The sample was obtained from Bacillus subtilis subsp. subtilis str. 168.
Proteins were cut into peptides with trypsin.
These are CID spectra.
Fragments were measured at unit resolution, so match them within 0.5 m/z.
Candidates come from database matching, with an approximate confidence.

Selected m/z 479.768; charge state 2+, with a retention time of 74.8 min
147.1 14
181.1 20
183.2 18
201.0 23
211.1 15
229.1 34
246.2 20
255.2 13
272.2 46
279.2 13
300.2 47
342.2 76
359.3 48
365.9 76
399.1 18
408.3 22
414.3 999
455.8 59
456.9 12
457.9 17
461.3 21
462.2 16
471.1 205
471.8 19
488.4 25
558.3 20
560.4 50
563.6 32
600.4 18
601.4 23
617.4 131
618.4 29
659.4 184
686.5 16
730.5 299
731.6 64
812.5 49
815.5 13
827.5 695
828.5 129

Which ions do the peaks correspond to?
y1	147.1
y2	246.2
y3	359.3
y4	488.4
y5	617.4
y6	730.5
y6++	365.9
y7	827.5
y7++	414.3
b2	229.1
b3	342.2
b7	812.5
y5-H2O++	300.2
a2	201.0
precursor-H2O++	471.1
y5 iso1	618.4
y6 iso1	731.6
y7 iso1	828.5

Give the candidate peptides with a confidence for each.
MPIEELVK 99%

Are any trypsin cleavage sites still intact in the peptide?
None.

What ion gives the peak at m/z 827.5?
The annotation at m/z 827.5 is y7, which stands for the last 7 residues (PIEELVK), charge 1+.